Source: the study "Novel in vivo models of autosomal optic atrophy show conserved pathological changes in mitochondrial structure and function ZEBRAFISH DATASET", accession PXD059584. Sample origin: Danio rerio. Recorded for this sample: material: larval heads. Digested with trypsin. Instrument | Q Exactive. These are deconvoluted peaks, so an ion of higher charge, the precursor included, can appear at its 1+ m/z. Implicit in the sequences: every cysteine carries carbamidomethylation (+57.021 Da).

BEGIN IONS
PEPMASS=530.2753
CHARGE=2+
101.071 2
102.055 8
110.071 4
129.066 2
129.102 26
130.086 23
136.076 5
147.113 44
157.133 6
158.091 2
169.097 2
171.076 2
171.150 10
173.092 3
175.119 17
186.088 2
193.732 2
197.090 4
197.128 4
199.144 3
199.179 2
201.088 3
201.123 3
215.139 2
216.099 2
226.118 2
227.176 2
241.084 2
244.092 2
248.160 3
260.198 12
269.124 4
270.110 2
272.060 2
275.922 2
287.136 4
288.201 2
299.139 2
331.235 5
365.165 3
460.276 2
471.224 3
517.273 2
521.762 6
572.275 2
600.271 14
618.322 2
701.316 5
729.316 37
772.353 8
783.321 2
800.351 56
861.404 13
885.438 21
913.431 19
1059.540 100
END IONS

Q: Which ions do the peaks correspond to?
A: [(102.06, "imm(E)"), (129.10, "y1-H2O"), (130.09, "y1-NH3"), (147.11, "y1"), (173.09, "int(EA-CO)"), (201.09, "int(EA)"), (216.10, "int(NE-CO)"), (244.09, "int(NE)"), (260.20, "y2"), (331.24, "y3"), (365.17, "b6++"), (460.28, "y4"), (471.22, "b4"), (521.76, "precursor-NH3++"), (572.28, "a5"), (600.27, "b5"), (701.32, "a6"), (729.32, "b6"), (772.35, "a7"), (783.32, "b7-NH3"), (800.35, "b7"), (885.44, "y8-H2O"), (913.43, "b8"), (1059.54, "precursor")]

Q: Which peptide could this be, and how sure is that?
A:
#1 RNEAEEAIK (0.98)

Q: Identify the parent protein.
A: ELAV-like protein (elavl3, A0A8M3AYA7), residues 176 to 184.

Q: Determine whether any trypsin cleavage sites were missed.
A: Uncut after R1; total 1.

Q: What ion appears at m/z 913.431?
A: Ion: b8. m/z: 913.431. Corresponds to the first 8 residues (RNEAEEAI), charge 1+.

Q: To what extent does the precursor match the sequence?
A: Calc. m/z 530.2751, error +0.4 ppm.